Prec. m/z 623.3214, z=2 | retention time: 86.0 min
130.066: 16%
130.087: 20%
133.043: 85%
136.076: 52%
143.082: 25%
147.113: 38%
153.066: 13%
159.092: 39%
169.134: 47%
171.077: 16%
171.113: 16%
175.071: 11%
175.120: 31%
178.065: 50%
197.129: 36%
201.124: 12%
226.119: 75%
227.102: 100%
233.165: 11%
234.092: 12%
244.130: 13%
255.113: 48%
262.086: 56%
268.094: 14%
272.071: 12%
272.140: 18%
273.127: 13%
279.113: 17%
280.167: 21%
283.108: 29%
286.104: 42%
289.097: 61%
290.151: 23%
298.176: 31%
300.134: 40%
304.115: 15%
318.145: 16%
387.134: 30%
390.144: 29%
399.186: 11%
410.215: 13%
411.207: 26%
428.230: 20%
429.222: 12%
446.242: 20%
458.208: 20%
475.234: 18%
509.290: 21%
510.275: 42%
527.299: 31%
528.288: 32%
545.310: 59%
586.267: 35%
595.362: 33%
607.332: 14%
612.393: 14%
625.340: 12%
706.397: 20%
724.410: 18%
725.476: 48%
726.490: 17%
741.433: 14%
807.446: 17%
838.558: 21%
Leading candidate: (+42.01)-QFKVPVTC(+57.02)QP, more likely than not
Measured neutral mass: 1244.628 Da
Annotated peaks: 227.102 [y(2)-NH3] | 133.043 [immonium C(cam)] | 226.119 [y(2)-H2O] | 545.310 [b(4)] | 300.134 [b(2)-H2O] | 586.267 [y(5)-H2O] | 528.288 [b(4)-NH3] | 527.299 [b(4)-H2O] | 298.176 [internal PVT] | 387.134 [y(3)-NH3] | 390.144 [internal TC(+57.02)Q] | 143.082 [a(1)] | 290.151 [a(2)] | 280.167 [internal PVT-H2O] | 446.242 [b(3)] | 428.230 [b(3)-H2O] | 458.208 [internal PVTC(+57.02)] | 724.410 [b(6)-NH3] | 318.145 [b(2)] | 171.077 [b(1)] | 741.433 [b(6)] | 244.130 [y(2)] | 625.340 [b(5)-NH3]

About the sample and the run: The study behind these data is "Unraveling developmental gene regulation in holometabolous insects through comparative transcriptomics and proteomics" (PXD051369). Organism: Bombyx mori. Recorded for this sample: material: whole animal; time: egg, freshly laid (white); stage: egg. Protease: trypsin. Instrument and fragmentation method: Orbitrap Exploris 480, HCD.